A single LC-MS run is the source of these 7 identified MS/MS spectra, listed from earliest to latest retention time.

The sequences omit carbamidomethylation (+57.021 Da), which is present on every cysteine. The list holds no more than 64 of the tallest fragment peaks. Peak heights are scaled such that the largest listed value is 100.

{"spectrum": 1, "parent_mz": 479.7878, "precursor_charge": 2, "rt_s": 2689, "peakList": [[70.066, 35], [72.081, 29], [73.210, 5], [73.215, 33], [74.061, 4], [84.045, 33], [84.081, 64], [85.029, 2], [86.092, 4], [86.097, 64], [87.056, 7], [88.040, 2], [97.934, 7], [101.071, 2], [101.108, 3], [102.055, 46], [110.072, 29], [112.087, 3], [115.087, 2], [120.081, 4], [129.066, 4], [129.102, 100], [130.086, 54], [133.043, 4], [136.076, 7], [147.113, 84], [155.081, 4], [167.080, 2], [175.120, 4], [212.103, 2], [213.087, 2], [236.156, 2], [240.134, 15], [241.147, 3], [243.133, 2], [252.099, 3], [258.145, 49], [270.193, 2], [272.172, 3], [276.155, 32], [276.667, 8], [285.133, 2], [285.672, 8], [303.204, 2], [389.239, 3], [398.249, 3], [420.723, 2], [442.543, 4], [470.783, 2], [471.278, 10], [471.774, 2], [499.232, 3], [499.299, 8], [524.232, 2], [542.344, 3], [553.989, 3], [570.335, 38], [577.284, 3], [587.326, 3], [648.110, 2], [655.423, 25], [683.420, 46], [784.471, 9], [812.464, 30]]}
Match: RIQTAIEK
Reliability: 99%
Other possibilities: -
Marked peaks:
* 129.102 = y_1-H2O
* 147.113 = y_1
* 86.097 = immonium L/I
* 84.081 = immonium K-NH3
* 130.086 = y_1-NH3
* 258.145 = y_2-H2O
* 683.420 = b_6
* 102.055 = immonium E
* 570.335 = b_5
* 84.045 = immonium E-H2O
* 276.155 = y_2
* 812.464 = b_7
* 655.423 = a_6
* 471.278 = precursor-NH3²⁺
* 784.471 = a_7
* 499.299 = b_4
* 276.667 = b_5-H2O²⁺
* 285.672 = b_5²⁺
* 74.061 = immonium T
* 241.147 = b_4-H2O²⁺
* 389.239 = y_3
* 101.108 = immonium K
* 112.087 = immonium R-NH3
* 542.344 = a_5
* 398.249 = b_3
* 470.783 = precursor-H2O²⁺
* 101.071 = immonium Q
* 243.133 = internal IE
* 270.193 = b_2

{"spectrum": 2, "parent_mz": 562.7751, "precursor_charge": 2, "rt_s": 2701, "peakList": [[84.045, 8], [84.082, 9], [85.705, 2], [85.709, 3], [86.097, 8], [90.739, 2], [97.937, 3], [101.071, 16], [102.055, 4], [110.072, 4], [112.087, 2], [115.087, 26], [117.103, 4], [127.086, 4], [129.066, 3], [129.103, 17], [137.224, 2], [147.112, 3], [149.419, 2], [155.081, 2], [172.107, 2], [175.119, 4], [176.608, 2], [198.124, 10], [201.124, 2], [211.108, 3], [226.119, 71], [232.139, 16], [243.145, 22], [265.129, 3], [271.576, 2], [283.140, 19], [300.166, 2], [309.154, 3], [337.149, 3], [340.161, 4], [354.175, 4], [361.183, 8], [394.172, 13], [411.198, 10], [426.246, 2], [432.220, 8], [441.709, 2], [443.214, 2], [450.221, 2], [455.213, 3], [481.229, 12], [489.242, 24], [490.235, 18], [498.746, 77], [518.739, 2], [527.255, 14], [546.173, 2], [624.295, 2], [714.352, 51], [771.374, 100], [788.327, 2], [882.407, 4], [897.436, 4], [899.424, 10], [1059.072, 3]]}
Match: AGPQGPQGAEGR
Reliability: 99%
Other possibilities: -
Marked peaks:
* 771.374 = y_8
* 498.746 = y_10²⁺
* 226.119 = b_3
* 714.352 = y_7
* 489.242 = y_5
* 283.140 = internal GPQ
* 490.235 = b_6-H2O
* 232.139 = y_2
* 101.071 = a_2
* 527.255 = y_11²⁺
* 394.172 = b_5-NH3
* 411.198 = b_5
* 899.424 = y_9
* 198.124 = a_3
* 361.183 = y_3
* 84.045 = immonium E-H2O
* 432.220 = y_4
* 354.175 = b_4
* 882.407 = y_9-NH3
* 340.161 = internal GPQG
* 127.086 = internal GP-CO
* 175.119 = y_1
* 102.055 = immonium E
* 337.149 = b_4-NH3
* 129.066 = b_2
* 309.154 = y_6²⁺
* 450.221 = y_9²⁺
* 155.081 = internal GP
* 518.739 = y_11-NH3²⁺
* 112.087 = immonium R-NH3
* 441.709 = y_9-NH3²⁺

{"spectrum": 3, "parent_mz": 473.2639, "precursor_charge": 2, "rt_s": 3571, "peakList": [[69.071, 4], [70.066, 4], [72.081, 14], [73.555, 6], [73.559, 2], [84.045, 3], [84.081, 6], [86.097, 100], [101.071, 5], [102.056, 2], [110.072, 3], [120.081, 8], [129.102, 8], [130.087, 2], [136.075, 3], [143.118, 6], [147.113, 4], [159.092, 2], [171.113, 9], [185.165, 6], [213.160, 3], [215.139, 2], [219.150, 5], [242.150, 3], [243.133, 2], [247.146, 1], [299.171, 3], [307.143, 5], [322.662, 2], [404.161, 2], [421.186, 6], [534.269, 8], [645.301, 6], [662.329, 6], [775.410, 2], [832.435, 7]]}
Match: IGIQLNCK
Reliability: 99%
Other possibilities: -
Marked peaks:
* 86.097 = immonium L/I
* 171.113 = b_2
* 129.102 = y_1-H2O
* 534.269 = y_4
* 832.435 = y_7
* 143.118 = a_2
* 645.301 = y_5-NH3
* 84.081 = immonium K-NH3
* 662.329 = y_5
* 421.186 = y_3
* 307.143 = y_2
* 101.071 = immonium Q
* 147.113 = y_1
* 242.150 = internal IQ
* 299.171 = internal GIQ
* 84.045 = immonium Q-NH3
* 775.410 = y_6
* 404.161 = y_3-NH3
* 130.087 = y_1-NH3

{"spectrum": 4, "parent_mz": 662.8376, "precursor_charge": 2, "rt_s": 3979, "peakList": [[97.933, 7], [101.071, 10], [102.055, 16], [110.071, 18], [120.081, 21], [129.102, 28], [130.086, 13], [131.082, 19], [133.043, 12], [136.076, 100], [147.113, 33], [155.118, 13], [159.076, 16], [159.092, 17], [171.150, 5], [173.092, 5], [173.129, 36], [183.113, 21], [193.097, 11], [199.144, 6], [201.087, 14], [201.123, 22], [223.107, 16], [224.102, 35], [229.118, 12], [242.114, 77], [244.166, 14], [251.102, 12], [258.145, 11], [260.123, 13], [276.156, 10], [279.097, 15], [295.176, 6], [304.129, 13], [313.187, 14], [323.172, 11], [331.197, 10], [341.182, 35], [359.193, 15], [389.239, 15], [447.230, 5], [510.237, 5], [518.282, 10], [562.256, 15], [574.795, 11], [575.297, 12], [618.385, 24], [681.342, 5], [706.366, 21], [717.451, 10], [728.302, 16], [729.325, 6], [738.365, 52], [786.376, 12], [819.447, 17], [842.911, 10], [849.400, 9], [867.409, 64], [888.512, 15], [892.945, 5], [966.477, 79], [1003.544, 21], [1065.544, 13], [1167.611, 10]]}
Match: ASYDGNVSALTVK
Reliability: 90%
Other possibilities: -
Marked peaks:
* 136.076 = immonium Y
* 147.113 = y_1
* 129.102 = y_1-H2O
* 618.385 = y_6
* 1003.544 = y_10
* 131.082 = a_2
* 159.076 = b_2
* 888.512 = y_9
* 130.086 = y_1-NH3
* 304.129 = b_3-H2O
* 575.297 = y_11-NH3²⁺
* 258.145 = internal VSA
* 717.451 = y_7

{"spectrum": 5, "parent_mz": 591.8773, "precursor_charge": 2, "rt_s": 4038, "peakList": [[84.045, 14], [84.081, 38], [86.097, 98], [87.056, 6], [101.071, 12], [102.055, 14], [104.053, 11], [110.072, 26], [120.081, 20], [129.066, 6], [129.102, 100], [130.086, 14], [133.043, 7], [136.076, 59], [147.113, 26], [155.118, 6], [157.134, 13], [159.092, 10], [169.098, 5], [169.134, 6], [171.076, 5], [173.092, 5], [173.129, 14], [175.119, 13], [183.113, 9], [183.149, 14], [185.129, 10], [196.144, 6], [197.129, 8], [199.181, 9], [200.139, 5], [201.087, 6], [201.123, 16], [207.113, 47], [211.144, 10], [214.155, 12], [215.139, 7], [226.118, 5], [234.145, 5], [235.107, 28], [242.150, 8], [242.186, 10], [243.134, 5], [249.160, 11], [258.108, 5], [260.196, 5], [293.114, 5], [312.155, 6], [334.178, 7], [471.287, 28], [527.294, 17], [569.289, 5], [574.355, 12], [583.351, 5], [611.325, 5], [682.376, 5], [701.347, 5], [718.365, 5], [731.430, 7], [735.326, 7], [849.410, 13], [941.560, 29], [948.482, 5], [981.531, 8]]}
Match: KLPLVETALAK
Reliability: 90%
Other possibilities: -
Marked peaks:
* 129.102 = y_1-H2O
* 86.097 = immonium L/I
* 84.081 = immonium K-NH3
* 941.560 = y_9
* 471.287 = y_9²⁺
* 147.113 = y_1
* 201.123 = y_2-NH3
* 102.055 = immonium E
* 84.045 = immonium E-H2O
* 130.086 = y_1-NH3
* 242.186 = b_2
* 731.430 = y_7
* 200.139 = y_2-H2O

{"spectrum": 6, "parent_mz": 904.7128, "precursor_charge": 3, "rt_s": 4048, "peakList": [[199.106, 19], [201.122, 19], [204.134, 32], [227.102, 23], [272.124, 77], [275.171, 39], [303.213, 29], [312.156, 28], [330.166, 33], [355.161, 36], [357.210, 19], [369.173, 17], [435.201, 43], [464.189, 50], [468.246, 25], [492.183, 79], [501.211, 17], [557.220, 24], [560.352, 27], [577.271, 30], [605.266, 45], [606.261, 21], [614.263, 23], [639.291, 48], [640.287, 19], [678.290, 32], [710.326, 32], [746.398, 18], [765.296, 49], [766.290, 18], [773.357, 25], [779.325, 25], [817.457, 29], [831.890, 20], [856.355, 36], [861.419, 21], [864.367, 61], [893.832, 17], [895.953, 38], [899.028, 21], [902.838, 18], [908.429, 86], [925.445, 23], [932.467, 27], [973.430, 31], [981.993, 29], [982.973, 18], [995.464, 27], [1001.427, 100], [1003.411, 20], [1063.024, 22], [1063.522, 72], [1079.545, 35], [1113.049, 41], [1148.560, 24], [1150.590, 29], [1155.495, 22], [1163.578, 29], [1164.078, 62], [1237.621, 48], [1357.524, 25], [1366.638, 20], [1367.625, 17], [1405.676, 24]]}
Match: [Gln->pyro-Glu]-QQDHICVHPEQSDCSPTAGFCAGK
Reliability: 99%
Other possibilities: -
Marked peaks:
* 1001.427 = b_8
* 908.429 = y_9
* 492.183 = b_4
* 864.367 = b_7
* 464.189 = a_4
* 765.296 = b_6
* 639.291 = y_6
* 605.266 = b_5
* 435.201 = y_4
* 275.171 = y_3
* 355.161 = internal PEQ
* 856.355 = y_16²⁺
* 678.290 = b_11²⁺
* 710.326 = y_7
* 204.134 = y_2
* 973.430 = a_8
* 577.271 = a_5
* 995.464 = y_10
* 779.325 = b_13²⁺
* 557.220 = internal PEQSD
* 614.263 = b_10²⁺
* 227.102 = internal PE
* 1155.495 = y_11
* 899.028 = precursor-NH3³⁺
* 199.106 = internal PT
* 501.211 = b_8²⁺

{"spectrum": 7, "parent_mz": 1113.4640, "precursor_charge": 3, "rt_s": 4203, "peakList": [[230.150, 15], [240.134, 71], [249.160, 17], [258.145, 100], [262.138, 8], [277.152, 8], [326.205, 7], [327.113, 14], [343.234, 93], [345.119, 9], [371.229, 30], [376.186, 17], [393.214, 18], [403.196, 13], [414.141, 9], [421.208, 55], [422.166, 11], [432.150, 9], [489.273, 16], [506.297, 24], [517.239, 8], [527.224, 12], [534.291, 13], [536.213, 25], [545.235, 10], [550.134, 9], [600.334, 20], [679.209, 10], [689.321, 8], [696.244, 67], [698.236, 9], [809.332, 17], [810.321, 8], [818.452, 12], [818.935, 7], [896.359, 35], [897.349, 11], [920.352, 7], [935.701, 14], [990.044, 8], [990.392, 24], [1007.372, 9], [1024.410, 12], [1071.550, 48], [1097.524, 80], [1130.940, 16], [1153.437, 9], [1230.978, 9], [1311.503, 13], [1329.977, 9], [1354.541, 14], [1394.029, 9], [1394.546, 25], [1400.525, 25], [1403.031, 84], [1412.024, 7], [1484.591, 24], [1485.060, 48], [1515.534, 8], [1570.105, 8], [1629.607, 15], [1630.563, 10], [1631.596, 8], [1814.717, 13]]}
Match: ISGIYPSCSITCNAGKNDSCEQSICNCDK
Reliability: 99%
Other possibilities: -
Marked peaks:
* 258.145 = b_3
* 343.234 = a_4
* 1403.031 = y_24²⁺
* 240.134 = b_3-H2O
* 696.244 = y_5
* 421.208 = internal SGIY
* 896.359 = y_7
* 371.229 = b_4
* 1400.525 = y_11
* 1394.546 = y_24-NH3²⁺
* 536.213 = y_4
* 506.297 = a_5
* 1484.591 = y_25²⁺
* 249.160 = internal IY-CO
* 809.332 = y_6
* 1130.940 = y_19²⁺
* 1629.607 = y_13
* 230.150 = a_3
* 1354.541 = y_23²⁺
* 327.113 = internal PSC-H2O
* 1814.717 = y_15
* 534.291 = b_5
* 1024.410 = y_8
* 422.166 = y_3
* 545.235 = internal PSCSI
* 679.209 = y_5-NH3
* 1230.978 = y_21²⁺
* 1007.372 = y_8-NH3
* 550.134 = internal CNCD
* 1394.029 = y_24-H2O²⁺
* 345.119 = internal PSC
* 277.152 = internal IY
* 1515.534 = y_12
* 262.138 = y_2

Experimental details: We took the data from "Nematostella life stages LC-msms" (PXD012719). The biological source of the sample is Nematostella vectensis. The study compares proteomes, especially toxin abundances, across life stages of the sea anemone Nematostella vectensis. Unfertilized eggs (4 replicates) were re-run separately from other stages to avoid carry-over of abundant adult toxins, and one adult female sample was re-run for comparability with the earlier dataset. Peptides were generated by digestion with trypsin. The spectra come from Q Exactive, and fragmentation was by HCD.